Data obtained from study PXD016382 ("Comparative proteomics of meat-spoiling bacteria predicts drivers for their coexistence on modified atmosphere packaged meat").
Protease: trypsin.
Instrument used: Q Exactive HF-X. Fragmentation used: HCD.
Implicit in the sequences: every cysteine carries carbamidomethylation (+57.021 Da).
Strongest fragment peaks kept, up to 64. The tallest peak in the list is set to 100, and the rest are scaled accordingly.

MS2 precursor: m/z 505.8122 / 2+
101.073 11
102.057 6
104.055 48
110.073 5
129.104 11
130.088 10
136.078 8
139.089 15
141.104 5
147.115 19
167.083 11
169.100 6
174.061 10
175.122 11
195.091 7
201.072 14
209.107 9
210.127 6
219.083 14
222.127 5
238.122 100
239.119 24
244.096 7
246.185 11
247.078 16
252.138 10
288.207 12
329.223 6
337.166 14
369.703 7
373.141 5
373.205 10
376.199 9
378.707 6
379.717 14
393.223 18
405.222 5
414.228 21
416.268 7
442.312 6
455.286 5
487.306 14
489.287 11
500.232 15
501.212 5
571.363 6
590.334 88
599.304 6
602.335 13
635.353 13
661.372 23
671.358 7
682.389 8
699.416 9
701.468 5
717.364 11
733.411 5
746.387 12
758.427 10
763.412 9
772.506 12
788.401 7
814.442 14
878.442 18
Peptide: THAAIVSAIK
Certainty: tentative
Other contenders: THASIVAAIK - tentative
More than one sequence is compatible with the scan.
Precursor neutral mass: 1009.610 Da
Annotated peaks, taking the likeliest candidate: 110.073 (immonium H); 130.088 (y_1-NH3); 147.115 (y_1); 455.286 (y_9(2+)); 701.468 (y_7); 733.411 (b_8-H2O); 772.506 (y_8)